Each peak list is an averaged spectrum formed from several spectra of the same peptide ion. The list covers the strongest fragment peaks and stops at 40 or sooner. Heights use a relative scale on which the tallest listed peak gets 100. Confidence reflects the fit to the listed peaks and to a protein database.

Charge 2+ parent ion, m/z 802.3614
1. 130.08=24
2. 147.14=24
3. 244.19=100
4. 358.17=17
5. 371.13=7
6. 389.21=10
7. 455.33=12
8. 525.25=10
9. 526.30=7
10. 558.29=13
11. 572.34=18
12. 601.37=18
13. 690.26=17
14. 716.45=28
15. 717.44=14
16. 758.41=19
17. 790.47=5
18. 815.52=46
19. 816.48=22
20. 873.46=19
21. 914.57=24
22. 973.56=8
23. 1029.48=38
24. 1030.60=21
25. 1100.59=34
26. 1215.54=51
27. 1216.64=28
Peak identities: 147.14: y1, 244.19: y2, 601.37: y5, 716.45: y6, 815.52: y7, 914.57: y8, 1029.48: y9, 1100.59: y10, 1215.54: y11, 389.21: b4, 690.26: b7, 130.08: y1-NH3, 455.33: y4-NH3, 371.13: b4-H2O, 717.44: y6 13C, 816.48: y7 13C, 1030.60: y9 13C, 1216.64: y11 13C
Sequence: ADAMDADVVDEEVPK (confidence 99%)
Modified residues: none
Calculated monoisotopic mass: 1602.7083 Da
Bonds covered: 9 of 14

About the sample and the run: The sample originates from Zea mays. Fragmentation: HCD. Expect fragment mass errors of up to 0.5 m/z.